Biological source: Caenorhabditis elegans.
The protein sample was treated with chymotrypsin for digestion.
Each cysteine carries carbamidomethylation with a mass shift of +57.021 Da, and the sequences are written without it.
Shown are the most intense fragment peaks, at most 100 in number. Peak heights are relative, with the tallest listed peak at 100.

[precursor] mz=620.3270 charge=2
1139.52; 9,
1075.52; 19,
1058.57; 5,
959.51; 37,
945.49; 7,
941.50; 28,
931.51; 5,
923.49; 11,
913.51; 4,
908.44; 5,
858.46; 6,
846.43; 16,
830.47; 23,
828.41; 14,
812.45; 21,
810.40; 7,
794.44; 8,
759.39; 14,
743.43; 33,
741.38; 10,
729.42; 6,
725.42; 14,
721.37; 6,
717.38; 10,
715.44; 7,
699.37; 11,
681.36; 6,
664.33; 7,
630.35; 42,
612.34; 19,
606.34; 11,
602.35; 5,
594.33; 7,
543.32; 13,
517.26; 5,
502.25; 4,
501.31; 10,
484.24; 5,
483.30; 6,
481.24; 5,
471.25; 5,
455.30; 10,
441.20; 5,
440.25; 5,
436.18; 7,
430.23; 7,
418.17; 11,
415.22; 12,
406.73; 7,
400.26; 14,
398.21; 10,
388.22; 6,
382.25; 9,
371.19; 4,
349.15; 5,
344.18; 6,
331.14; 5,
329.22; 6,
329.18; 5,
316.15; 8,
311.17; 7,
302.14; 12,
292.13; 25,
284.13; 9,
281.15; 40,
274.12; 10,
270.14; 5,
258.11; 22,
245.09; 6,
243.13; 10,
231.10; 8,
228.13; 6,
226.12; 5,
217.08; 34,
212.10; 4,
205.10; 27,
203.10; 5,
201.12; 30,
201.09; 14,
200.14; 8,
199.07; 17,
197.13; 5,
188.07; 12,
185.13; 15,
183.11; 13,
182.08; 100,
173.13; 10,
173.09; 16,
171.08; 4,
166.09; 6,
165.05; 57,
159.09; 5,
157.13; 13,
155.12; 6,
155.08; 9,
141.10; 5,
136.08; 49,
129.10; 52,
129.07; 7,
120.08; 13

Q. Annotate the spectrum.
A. 182.08 -> y1 +Y | 281.15 -> y2 +V | 201.12 -> b2 +LS | 329.22 -> b3 +K | 400.26 -> b4 +A | 501.31 -> b5 +T | 630.35 -> b6 +E | 743.43 -> b7 +L | 830.47 -> b8 +S | 959.51 -> b9 +E | 1058.57 -> b10 +V | 183.11 -> b2-H2O | 382.25 -> b4-H2O | 483.30 -> b5-H2O | 612.34 -> b6-H2O | 725.42 -> b7-H2O | 812.45 -> b8-H2O | 406.73 -> b8-H2O^2 | 941.50 -> b9-H2O | 471.25 -> b9-H2O^2 | 173.13 -> a2 | 602.35 -> a6 | 715.44 -> a7 | 931.51 -> a9 | 284.13 -> internal ATE-H2O | 302.14 -> internal ATE | 316.15 -> internal SEV | 344.18 -> internal TEL | 388.22 -> internal SKAT | 415.22 -> internal ATEL | 430.23 -> internal KATE | 136.08 -> immonium Y

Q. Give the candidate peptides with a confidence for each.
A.
* LSKATELSEVY (0.99)

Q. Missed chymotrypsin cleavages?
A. Missed after L1 and L7; count 2.

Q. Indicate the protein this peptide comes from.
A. Ubiquitin thioesterase otubain-like (otub-1, Q9XVR6), residues 66 to 76.

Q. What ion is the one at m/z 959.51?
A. That peak, m/z 959.51, is b9: the first 9 residues (LSKATELSE), charge 1+.